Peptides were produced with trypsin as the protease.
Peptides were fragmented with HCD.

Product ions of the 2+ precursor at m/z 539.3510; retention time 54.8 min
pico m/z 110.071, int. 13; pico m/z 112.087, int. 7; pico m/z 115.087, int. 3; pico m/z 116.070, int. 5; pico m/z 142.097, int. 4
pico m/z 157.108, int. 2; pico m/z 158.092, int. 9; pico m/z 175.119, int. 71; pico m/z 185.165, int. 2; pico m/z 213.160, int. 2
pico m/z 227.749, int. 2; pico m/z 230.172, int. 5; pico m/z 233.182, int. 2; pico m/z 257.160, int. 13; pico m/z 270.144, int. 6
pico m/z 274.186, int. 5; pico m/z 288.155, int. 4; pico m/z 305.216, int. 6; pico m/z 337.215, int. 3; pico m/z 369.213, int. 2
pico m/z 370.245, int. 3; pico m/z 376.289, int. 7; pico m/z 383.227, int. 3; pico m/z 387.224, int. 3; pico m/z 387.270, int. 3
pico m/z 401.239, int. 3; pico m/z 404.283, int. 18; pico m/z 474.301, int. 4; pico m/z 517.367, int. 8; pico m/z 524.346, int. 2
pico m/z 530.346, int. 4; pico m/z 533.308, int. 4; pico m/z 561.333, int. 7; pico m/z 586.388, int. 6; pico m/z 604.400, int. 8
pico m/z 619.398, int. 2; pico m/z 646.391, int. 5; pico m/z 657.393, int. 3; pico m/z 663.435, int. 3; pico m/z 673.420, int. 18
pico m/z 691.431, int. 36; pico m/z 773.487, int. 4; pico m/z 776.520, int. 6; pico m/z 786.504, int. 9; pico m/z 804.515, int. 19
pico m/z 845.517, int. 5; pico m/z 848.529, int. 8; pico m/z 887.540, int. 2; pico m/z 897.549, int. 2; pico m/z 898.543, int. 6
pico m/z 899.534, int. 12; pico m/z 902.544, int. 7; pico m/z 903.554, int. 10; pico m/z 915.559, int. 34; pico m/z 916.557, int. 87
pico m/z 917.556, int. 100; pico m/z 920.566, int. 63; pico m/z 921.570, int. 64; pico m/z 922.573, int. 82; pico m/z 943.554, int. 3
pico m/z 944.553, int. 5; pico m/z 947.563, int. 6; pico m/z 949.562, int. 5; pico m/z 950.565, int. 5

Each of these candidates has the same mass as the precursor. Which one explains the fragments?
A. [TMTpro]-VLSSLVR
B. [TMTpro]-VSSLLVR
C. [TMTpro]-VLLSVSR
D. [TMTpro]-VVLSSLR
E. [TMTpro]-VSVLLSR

Choose A, [TMTpro]-VLSSLVR.

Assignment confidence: near certain, 99%
Labelled peaks:
ion	m/z
imm R-NH3	112.087
y1-H2O	157.108
y1-NH3	158.092
y1	175.119
y2-NH3	257.160
int(LSS-H2O)	270.144
y2	274.186
int(LSS)	288.155
cleaved tag	305.216
y3-NH3	370.245
a1	376.289
int(SSLV)	387.224
y3	387.270
int(LSSL)	401.239
b1	404.283
y4	474.301
b2	517.367
precursor-H2O++	530.346
y5	561.333
b3-H2O	586.388
b3	604.400
y6-NH3	657.393
a4	663.435
b4-H2O	673.420
b4	691.431
a5	776.520
b5-H2O	786.504
b5	804.515